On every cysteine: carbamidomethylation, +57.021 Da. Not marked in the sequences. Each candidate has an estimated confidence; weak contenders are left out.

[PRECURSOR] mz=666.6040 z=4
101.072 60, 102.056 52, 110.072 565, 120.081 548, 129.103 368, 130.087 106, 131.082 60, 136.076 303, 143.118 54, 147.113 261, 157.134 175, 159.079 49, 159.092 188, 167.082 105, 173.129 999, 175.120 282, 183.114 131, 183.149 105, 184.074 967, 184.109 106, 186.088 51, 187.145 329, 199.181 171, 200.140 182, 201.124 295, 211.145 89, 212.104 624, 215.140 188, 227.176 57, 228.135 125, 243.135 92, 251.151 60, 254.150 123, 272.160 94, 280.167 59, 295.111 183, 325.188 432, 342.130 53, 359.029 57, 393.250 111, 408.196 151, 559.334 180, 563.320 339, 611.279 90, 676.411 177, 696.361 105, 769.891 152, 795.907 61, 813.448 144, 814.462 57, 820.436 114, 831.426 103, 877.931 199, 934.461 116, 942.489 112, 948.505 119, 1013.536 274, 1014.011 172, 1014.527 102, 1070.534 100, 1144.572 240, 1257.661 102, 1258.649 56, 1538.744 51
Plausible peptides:
1) SIPNLLSALSEGSHLMAEHLSSLTR, confident
Mods: none; Elemental formula: C114H191N33O38S; Calculated monoisotopic mass: 2662.3748 Da; Precursor error: +4.5 ppm; Intensity explained: 41%; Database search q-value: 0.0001; Protein: Autophagy-related protein 17 (apg-9, Q872W1); Residues: 254-278; Taxon: Neurospora crassa; Measured neutral mass: 2662.387 Da; Order not fixed by the main ion series: S1-I2, P3-A8, S10-E11, G12-H14, S21-T24
Fragment matches:
101.072 60 n/a, 102.056 52 imm. E, 110.072 565 imm. H, 120.081 548 n/a, 129.103 368 n/a, 130.087 106 n/a, 131.082 60 n/a, 136.076 303 n/a, 143.118 54 n/a, 147.113 261 n/a, 157.134 175 n/a, 159.079 49 n/a, 159.092 188 n/a, 167.082 105 n/a, 173.129 999 a2, 175.120 282 y1, 183.114 131 b2-H2O, 183.149 105 n/a, 184.074 967 n/a, 184.109 106 n/a, 186.088 51 n/a, 187.145 329 n/a, 199.181 171 n/a, 200.140 182 n/a, 201.124 295 b2, 211.145 89 n/a, 212.104 624 n/a, 215.140 188 n/a, 227.176 57 n/a, 228.135 125 n/a, 243.135 92 n/a, 251.151 60 n/a, 254.150 123 internal LSA-H2O, 272.160 94 internal LSA, 280.167 59 b3-H2O, 295.111 183 n/a, 325.188 432 internal IPN, 342.130 53 n/a, 359.029 57 n/a, 393.250 111 n/a, 408.196 151 n/a, 559.334 180 n/a, 563.320 339 y5, 611.279 90 n/a, 676.411 177 y6, 696.361 105 n/a, 769.891 152 y14 2+, 795.907 61 n/a, 813.448 144 y7, 814.462 57 n/a, 820.436 114 n/a, 831.426 103 n/a, 877.931 199 y16 2+, 934.461 116 y17 2+, 942.489 112 y8, 948.505 119 n/a, 1013.536 274 y9, 1014.011 172 n/a, 1014.527 102 n/a, 1070.534 100 n/a, 1144.572 240 y10, 1257.661 102 y11, 1258.649 56 n/a, 1538.744 51 y14

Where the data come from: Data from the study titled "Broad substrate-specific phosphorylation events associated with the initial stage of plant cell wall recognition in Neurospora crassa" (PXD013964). Sample: Neurospora crassa. Peptides were produced with trypsin as the protease. Source instrument: Q Exactive.